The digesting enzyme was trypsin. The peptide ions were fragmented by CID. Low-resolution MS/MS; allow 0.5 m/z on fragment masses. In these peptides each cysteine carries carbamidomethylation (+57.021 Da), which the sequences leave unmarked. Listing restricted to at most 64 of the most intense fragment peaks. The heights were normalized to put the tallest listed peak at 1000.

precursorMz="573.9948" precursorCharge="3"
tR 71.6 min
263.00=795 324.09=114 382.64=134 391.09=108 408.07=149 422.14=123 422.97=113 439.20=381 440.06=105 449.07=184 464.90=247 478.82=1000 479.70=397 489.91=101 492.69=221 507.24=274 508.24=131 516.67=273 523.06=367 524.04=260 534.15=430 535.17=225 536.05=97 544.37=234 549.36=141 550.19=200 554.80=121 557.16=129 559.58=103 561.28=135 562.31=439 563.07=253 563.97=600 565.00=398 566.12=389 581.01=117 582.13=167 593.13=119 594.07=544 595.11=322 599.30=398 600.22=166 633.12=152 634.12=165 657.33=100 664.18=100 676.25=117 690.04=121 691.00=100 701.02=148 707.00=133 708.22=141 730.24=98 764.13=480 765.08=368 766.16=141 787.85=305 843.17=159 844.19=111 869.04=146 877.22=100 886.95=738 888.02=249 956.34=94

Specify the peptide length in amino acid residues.
Residues: 15.

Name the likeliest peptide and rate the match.
VKEYLPILGLADFNK
Confidence: very strong, 99%
Competing matches: none close

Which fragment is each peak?
408.07 -> y_3 | 523.06 -> y_4 | 594.07 -> y_5 | 764.13 -> y_7 | 382.64 -> y_7²⁺ | 877.22 -> y_8 | 439.20 -> y_8²⁺ | 544.37 -> y_10²⁺ | 633.12 -> b_5 | 422.14 -> b_7²⁺ | 956.34 -> b_8 | 478.82 -> b_8²⁺ | 507.24 -> b_9²⁺ | 563.97 -> b_10²⁺ | 599.30 -> b_11²⁺ | 787.85 -> b_14²⁺ | 730.24 -> b_6 or b_13²⁺

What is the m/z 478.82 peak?
m/z 478.82 is assigned as b_8²⁺, that is, the first 8 residues (VKEYLPIL), charge 2+.

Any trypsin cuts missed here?
After K2; 1 in total.

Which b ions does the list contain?
b5, b7, b8, b9, b10, b11 and b14.

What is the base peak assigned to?
The annotation at m/z 478.82 is b_8²⁺, which stands for the first 8 residues (VKEYLPIL), charge 2+.